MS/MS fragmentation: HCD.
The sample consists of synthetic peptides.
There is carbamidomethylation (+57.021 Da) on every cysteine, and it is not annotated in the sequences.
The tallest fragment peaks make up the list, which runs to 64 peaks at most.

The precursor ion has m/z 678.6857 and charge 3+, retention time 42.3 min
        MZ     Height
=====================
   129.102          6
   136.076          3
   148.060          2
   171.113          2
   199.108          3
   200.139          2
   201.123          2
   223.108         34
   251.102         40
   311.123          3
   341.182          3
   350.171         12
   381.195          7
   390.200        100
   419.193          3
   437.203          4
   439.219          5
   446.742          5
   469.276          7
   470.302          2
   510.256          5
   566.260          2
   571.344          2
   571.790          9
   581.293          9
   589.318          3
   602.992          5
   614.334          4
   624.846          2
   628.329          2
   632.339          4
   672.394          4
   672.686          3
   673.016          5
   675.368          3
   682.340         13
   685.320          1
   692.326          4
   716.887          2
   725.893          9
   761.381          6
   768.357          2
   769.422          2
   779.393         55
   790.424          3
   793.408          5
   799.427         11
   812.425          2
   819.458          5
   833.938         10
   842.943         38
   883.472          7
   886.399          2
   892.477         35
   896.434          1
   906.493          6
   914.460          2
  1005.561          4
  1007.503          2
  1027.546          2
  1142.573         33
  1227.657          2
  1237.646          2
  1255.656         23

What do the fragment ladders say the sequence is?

The precursor at m/z 678.6857 with charge 3+ has a neutral mass of 2033.035 Da.

Beginning at water plus a proton (19.018), read the y ions from the C-terminus:
y1 148.060: +129.042 = E
y2 311.123: +163.063 = Y
y3 439.219: +128.096 = K
y4 510.256: +71.037 = A
y5 581.293: +71.037 = A
y6 682.340: +101.047 = T
y7 779.393: +97.053 = P
y8 892.477: +113.084 = L/I
y9 1007.503: +115.026 = D
Whole peptide (MH+) minus the last y ion: 1026.54 = a gap, left open

b series | from N-terminus | start H+ (1.007):
b2 251.102: +250.095 = maybe S + Y; order not shown
b3 350.171: +99.069 = V
b4 437.203: +87.032 = S
b6 685.320: +248.117 = maybe F + T; order not shown
b8 914.460: +229.140 = maybe K + T; order not shown
b9 1027.546: +113.086 = L/I
b10 1142.573: +115.027 = D
b11 1255.656: +113.083 = L/I

What the steps support is <gap 250.095>VS<gap 248.117><gap 229.140>LDLPTAAKYE; they leave the rest open. Mass does not tell L from I, so L stands for either.

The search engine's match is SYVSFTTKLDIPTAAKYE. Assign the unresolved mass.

- SY: calculated 250.095, observed 250.095
- FT: calculated 248.116, observed 248.117
- TK: calculated 229.143, observed 229.140
Its calculated mass is 2033.036 Da, and the precursor gives 2033.035.

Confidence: firm
Interpreted peaks: 136.076 imm. Y, 148.060 y(1), 171.113 int PT-CO, 199.108 int PT, 200.139 int AK, 223.108 a(2), 251.102 b(2), 311.123 y(2), 341.182 int PTAA, 350.171 b(3), 381.195 y(7)-H2O(2+), 390.200 y(7)(2+), 419.193 b(4)-H2O, 437.203 b(4), 439.219 y(3), 446.742 y(8)(2+), 469.276 int PTAAK, 510.256 y(4), 566.260 b(5)-H2O, 571.790 b(10)(2+), 581.293 y(5), 624.846 y(11)(2+), 628.329 b(11)(2+), 632.339 int PTAAKY, 672.686 parent-H2O(3+), 673.016 parent-NH3(3+), 675.368 y(12)(2+), 682.340 y(6), 685.320 b(6), 716.887 y(13)-H2O(2+), 725.893 y(13)(2+), 761.381 y(7)-H2O, 768.357 b(7)-H2O, 779.393 y(7), 790.424 y(14)-H2O(2+), 799.427 y(14)(2+), 833.938 y(15)-H2O(2+), 842.943 y(15)(2+), 883.472 y(16)-H2O(2+), 892.477 y(8), 914.460 b(8), 1007.503 y(9), 1027.546 b(9), 1142.573 b(10), 1227.657 a(11), 1237.646 b(11)-H2O, 1255.656 b(11)